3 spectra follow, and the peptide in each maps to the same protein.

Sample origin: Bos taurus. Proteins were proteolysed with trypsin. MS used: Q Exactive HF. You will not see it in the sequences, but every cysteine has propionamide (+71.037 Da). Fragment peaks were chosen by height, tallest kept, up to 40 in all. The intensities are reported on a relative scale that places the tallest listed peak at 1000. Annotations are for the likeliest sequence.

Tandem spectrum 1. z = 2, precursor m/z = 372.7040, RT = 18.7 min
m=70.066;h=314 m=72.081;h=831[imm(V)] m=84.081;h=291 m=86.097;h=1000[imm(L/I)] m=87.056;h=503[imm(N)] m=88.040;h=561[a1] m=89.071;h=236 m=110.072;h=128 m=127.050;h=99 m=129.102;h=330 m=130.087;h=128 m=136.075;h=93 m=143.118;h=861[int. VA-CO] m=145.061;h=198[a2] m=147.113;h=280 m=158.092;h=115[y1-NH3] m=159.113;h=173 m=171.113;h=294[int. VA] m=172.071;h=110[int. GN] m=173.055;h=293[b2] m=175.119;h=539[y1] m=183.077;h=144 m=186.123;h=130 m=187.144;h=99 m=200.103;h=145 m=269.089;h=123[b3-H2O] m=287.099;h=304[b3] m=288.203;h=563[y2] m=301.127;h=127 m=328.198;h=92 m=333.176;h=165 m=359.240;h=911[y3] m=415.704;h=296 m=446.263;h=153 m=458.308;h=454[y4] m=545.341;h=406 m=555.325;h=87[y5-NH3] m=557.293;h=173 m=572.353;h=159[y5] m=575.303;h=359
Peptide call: DGNVAIR, near certain, 99%

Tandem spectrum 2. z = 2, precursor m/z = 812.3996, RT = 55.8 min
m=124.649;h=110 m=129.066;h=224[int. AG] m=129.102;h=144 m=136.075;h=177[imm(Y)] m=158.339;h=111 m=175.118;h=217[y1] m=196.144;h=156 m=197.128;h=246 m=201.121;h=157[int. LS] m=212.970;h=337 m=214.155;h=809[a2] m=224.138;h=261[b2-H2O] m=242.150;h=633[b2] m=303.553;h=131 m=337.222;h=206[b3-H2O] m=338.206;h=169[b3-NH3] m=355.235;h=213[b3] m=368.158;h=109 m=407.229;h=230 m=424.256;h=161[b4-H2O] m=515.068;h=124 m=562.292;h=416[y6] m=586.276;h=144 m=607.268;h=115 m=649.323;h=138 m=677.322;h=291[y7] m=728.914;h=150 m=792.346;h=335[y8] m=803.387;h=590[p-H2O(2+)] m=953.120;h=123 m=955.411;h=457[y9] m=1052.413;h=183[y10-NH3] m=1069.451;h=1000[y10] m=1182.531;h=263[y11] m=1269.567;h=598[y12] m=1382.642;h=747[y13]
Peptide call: QILSLNYDDSTAAGR, near certain, 99%

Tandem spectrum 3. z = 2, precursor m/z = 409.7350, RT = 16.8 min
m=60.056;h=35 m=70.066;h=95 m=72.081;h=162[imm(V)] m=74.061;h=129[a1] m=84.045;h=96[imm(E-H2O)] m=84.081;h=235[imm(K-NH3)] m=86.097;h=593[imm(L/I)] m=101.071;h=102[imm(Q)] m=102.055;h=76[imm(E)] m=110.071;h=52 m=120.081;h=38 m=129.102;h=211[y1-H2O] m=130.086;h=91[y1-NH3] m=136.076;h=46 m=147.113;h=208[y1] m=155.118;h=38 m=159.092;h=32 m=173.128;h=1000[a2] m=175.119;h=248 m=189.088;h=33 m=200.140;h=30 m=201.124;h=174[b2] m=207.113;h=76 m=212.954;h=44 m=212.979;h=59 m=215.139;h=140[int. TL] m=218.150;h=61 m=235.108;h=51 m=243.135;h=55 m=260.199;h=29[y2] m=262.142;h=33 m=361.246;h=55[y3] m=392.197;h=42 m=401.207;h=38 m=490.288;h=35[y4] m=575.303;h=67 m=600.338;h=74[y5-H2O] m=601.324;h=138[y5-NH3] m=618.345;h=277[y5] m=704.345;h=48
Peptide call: TVQETLK, near certain, 99%

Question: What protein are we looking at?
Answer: WASH complex subunit 5 (WASHC5, A0A3Q1MD22).

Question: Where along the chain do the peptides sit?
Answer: DGNVAIR (368-374), QILSLNYDDSTAAGR (482-496), TVQETLK (904-910).

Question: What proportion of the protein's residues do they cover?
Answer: 29 of 1198 residues (2%).